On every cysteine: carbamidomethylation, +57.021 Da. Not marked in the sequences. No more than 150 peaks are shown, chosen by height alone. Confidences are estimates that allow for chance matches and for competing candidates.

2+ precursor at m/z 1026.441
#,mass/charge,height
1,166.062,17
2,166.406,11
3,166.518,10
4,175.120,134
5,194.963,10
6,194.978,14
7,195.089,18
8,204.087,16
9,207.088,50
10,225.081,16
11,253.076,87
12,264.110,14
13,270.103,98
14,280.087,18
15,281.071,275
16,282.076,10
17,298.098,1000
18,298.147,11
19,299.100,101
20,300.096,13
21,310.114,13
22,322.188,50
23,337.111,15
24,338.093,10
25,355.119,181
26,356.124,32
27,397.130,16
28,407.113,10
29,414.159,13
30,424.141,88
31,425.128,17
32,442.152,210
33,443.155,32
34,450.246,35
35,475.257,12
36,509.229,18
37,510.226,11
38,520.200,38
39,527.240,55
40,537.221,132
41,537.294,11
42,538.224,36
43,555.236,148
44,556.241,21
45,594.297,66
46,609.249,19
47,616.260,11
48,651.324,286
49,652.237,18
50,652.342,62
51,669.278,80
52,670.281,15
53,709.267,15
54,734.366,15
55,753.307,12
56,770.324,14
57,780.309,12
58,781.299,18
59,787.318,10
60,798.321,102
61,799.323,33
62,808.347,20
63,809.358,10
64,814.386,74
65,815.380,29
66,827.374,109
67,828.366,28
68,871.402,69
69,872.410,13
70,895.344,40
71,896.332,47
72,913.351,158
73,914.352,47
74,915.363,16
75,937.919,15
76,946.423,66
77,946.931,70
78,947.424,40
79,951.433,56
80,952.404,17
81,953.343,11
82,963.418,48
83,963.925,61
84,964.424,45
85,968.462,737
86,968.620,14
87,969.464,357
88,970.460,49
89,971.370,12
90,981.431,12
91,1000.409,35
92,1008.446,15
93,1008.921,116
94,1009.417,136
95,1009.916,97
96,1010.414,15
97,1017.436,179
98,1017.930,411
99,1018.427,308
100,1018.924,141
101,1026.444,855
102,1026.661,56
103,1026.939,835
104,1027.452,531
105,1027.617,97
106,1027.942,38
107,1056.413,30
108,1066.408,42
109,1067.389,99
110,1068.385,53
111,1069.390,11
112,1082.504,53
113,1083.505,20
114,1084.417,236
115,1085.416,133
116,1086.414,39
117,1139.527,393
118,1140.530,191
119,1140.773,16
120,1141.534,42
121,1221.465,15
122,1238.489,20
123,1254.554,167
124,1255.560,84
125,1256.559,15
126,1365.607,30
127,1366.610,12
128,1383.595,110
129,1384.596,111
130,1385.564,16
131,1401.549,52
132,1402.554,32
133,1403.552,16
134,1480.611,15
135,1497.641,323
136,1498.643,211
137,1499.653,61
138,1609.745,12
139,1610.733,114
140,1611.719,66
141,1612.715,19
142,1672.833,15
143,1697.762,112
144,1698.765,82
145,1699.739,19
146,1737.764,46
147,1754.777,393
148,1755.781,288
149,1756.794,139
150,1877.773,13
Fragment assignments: [(175.120, "y1"), (322.188, "y2"), (450.246, "y3"), (594.297, "y5"), (651.324, "y6"), (814.386, "y7"), (871.402, "y8"), (968.462, "y9"), (1082.504, "y10"), (1139.527, "y11"), (1254.554, "y12"), (1383.595, "y13"), (1497.641, "y14"), (1610.733, "y15"), (1697.762, "y16"), (1754.777, "y17"), (946.423, "y18^2"), (298.098, "b2"), (355.119, "b3"), (442.152, "b4"), (555.236, "b5"), (669.278, "b6"), (798.321, "b7"), (913.351, "b8"), (1084.417, "b10"), (1238.489, "b12"), (1401.549, "b13"), (951.433, "y9-NH3"), (1480.611, "y14-NH3"), (1737.764, "y17-NH3"), (280.087, "b2-H2O"), (337.111, "b3-H2O"), (424.141, "b4-H2O"), (537.221, "b5-H2O"), (780.309, "b7-H2O"), (781.299, "b7-NH3"), (895.344, "b8-H2O"), (953.343, "b9-NH3"), (1066.408, "b10-H2O"), (1067.389, "b10-NH3"), (1221.465, "b12-NH3"), (270.103, "a2"), (414.159, "a4"), (527.240, "a5"), (770.324, "a7"), (1056.413, "a10"), (1017.436, "p-H2O^2"), (1017.930, "p-NH3^2"), (1026.444, "p^2"), (195.089, "internal-HG"), (299.100, "b2 iso1"), (356.124, "b3 iso1"), (443.155, "b4 iso1"), (538.224, "b5-H2O iso1"), (556.241, "b5 iso1"), (670.281, "b6 iso1"), (799.323, "b7 iso1"), (872.410, "y8 iso1"), (914.352, "b8 iso1"), (915.363, "b8 iso2"), (946.931, "y18^2 iso1"), (947.424, "y18^2 iso2"), (969.464, "y9 iso1"), (970.460, "y9 iso2"), (1018.427, "p-NH3^2 iso1"), (1018.924, "p-NH3^2 iso2"), (1026.939, "p^2 iso1"), (1068.385, "b10-NH3 iso1"), (1069.390, "b10-NH3 iso2"), (1083.505, "y10 iso1"), (1085.416, "b10 iso1"), (1086.414, "b10 iso2"), (1140.530, "y11 iso1"), (1141.534, "y11 iso2"), (1255.560, "y12 iso1"), (1256.559, "y12 iso2"), (1384.596, "y13 iso1"), (1402.554, "b13 iso1"), (1403.552, "b13 iso2"), (1498.643, "y14 iso1"), (1499.653, "y14 iso2"), (1698.765, "y16 iso1"), (1755.781, "y17 iso1"), (1756.794, "y17 iso2")]
Matches: {"CHGSINEDGNPGYGGSQFR": 0.99}
Calculated mass: 2050.8552 Da
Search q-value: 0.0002
Protein match: Uncharacterized protein (NEMVEDRAFT_v1g243682, A7S917)
Residues: 387-405
Precursor neutral mass: 2050.867 Da
Order not fixed by the main ion series: G15-S16

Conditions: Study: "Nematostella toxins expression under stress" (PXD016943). Species sampled: Nematostella vectensis. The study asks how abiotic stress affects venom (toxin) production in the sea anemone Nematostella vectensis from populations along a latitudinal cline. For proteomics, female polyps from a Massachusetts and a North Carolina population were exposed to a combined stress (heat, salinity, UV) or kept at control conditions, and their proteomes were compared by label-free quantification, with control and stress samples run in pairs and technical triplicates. Sample conditions: material: whole polyps (3 females pooled); strain: North Carolina population; treatment: control (20 °C, normal conditions). Cleaved with trypsin. Peptides were fragmented with HCD and the spectra were recorded on Q Exactive.